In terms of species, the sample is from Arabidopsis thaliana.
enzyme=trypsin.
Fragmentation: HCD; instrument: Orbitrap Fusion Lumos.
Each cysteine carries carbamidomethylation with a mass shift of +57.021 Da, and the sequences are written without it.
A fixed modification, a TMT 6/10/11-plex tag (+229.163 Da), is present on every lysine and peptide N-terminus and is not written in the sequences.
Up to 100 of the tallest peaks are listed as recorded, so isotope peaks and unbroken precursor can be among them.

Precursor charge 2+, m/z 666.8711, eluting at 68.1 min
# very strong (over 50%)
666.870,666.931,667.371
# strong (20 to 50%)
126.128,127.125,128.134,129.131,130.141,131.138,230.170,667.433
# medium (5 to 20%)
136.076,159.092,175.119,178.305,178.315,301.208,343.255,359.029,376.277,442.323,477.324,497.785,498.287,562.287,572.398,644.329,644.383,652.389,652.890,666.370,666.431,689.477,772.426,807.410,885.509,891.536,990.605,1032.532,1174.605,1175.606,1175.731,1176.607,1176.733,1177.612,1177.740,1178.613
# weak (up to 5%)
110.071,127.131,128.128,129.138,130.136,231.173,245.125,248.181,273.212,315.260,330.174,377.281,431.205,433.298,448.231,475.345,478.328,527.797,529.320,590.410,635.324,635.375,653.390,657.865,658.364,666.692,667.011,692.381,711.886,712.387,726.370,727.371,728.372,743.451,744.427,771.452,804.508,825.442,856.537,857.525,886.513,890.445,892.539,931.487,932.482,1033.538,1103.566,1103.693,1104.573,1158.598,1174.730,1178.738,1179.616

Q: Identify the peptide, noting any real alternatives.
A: ATCPLLWSR
Confidence: 0.99
Not ruled out: nothing close

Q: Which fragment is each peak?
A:
reporter: 126.128
reporter: 127.125
reporter: 127.131
reporter: 128.128
reporter: 128.134
reporter: 129.131
reporter: 129.138
reporter: 130.136
reporter: 130.141
reporter: 131.138
Imm-W: 159.092
y1: 175.119
whole tag: 230.170
whole tag isotope: 231.173
y2-17: 245.125
a1: 273.212
b1: 301.208
y3-17: 431.205
y3: 448.231
b3: 562.287
precursor-18^2+: 657.865
precursor-18^2+ isotope: 658.364
precursor^2+: 666.870
precursor^2+ isotope: 667.371
a5: 744.427
y6: 771.452
b5: 772.426
b6: 885.509
b6 isotope: 886.513
y7: 931.487
y7 isotope: 932.482
y8: 1032.532
y8 isotope: 1033.538

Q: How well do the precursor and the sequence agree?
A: Using the theoretical m/z of 666.8684, one obtains an error of +4.0 ppm.

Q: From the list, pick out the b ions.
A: b1, b3, b5 and b6.